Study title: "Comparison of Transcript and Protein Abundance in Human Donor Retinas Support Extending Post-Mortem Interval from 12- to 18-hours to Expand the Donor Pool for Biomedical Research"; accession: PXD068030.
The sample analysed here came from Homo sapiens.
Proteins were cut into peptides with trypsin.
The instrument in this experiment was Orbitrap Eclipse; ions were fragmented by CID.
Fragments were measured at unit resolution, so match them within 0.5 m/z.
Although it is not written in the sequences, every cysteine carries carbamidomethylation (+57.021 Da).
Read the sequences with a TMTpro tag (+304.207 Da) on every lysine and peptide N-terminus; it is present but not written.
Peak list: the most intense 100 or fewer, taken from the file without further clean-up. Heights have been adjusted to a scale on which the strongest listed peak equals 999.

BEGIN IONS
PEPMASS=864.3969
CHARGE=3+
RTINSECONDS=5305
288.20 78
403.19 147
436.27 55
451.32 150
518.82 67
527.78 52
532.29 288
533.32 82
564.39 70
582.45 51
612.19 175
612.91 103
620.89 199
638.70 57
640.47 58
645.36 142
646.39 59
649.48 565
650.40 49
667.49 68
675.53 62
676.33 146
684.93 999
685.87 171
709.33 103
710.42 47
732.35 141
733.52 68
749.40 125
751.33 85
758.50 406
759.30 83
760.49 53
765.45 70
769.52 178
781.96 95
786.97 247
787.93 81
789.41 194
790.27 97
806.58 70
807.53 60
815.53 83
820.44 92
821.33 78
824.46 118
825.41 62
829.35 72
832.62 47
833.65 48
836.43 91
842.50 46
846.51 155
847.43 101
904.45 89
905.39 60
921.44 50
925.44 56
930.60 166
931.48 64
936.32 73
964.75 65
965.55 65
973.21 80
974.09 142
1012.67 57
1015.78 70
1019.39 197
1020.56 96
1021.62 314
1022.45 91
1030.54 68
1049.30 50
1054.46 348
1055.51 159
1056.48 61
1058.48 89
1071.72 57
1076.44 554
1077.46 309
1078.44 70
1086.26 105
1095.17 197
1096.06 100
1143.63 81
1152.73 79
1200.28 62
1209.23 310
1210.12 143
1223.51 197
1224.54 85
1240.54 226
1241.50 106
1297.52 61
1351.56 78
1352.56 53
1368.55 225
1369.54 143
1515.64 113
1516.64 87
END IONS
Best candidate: MCIN(deam)TEWGAFGDDGSLEDIR 0.95
Formula: C104[13C]7H168N26[15N]2O39S2; Calculated monoisotopic mass: 2590.1640 Da; Error: +1.9 ppm; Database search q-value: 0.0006; Taxon: Homo sapiens
Fragment ions: y(2) at 288.20; y(3) at 403.19; b(1) at 436.27; y(4) at 532.29; y(4) M+1 at 533.32; y(11)^2 at 612.19; y(5) at 645.36; y(5) M+1 at 646.39; b(8)^2 at 649.48; y(13)^2 at 676.33; b(9)^2 at 684.93; b(3) at 709.33; b(3) M+1 at 710.42; y(6) at 732.35; y(6) M+1 at 733.52; b(10)-18^2 at 749.40; b(10)^2 at 758.50; y(14)^2 at 769.52; b(11)^2 at 786.97; y(7) at 789.41; y(7) M+1 at 790.27; b(4) at 824.46; b(4) M+1 at 825.41; y(8) at 904.45; y(8) M+1 at 905.39; b(14)-18^2 at 921.44; b(5) at 925.44; b(14)^2 at 930.60; b(15)^2 at 974.09; y(9) at 1019.39; y(9) M+1 at 1020.56; b(16)-18^2 at 1021.62; b(16)^2 at 1030.54; b(6) at 1054.46; b(6) M+1 at 1055.51; y(10)-18 at 1058.48; y(10) at 1076.44; y(10) M+1 at 1077.46; b(17)^2 at 1095.17; b(18)-18^2 at 1143.63; b(19)^2 at 1209.23; y(11) at 1223.51; y(11) M+1 at 1224.54; b(7) at 1240.54; b(7) M+1 at 1241.50; b(8) at 1297.52; b(9) at 1368.55; b(9) M+1 at 1369.54; b(10) at 1515.64; b(10) M+1 at 1516.64